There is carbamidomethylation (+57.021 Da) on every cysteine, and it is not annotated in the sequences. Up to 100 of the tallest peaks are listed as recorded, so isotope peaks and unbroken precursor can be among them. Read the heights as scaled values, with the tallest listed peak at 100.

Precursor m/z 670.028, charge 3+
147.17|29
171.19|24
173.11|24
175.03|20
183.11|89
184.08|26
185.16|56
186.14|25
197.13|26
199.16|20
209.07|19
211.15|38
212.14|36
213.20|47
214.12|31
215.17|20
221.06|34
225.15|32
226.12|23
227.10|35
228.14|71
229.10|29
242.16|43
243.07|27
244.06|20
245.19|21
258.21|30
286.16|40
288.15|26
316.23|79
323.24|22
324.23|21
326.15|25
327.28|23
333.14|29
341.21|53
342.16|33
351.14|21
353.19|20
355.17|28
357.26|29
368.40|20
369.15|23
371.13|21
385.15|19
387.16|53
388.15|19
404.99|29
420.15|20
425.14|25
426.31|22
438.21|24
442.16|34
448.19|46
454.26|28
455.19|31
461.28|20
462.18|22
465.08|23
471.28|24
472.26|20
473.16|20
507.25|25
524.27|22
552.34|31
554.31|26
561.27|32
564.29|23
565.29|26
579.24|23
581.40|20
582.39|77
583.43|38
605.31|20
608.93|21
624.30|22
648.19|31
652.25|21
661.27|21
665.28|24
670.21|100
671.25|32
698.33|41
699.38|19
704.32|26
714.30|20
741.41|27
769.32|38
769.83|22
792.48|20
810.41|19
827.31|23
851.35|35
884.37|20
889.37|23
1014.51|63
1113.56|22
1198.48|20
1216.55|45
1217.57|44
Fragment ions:
147.17 → y1
333.14 → y3
448.19 → y4
561.27 → y5
698.33 → y6
827.31 → y7
1216.55 → y12
608.93 → y12²⁺
665.28 → y13²⁺
714.30 → y14²⁺
242.16 → b2
341.21 → b3
171.19 → b3²⁺
454.26 → b4
582.39 → b5
792.48 → b7
323.24 → b3-H2O
583.43 → b5 isotope
699.38 → y6 isotope
1217.57 → y12 isotope
Proposed peptides:
1. KLVLQPIGSGSTEHLDGEK, probability 99%
PTMs: none; Molecular formula: C87H146N24O30; Calculated monoisotopic mass: 2007.0637 Da; Protein's organism: Chlamydomonas reinhardtii; Cleavage: one end was not made by the enzyme; Order not fixed by the main ion series: K1-L2, G8-T12, G17-E18

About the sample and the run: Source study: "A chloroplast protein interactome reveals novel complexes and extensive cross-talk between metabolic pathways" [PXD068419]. Origin (species): Chlamydomonas reinhardtii. Sample conditions: material: cells; genotype: expressing Venus-3xFLAG-tagged chloroplast protein; treatment: anti-FLAG affinity purification; medium: TP medium, air bubbling, 150 umol photons m-2 s-1 light; extract: FLAG pull-down eluate, in-gel tryptic digest. Cleavage enzyme: trypsin. MS instrument: Orbitrap Fusion Lumos. Fragment m/z values are accurate only to about 0.5.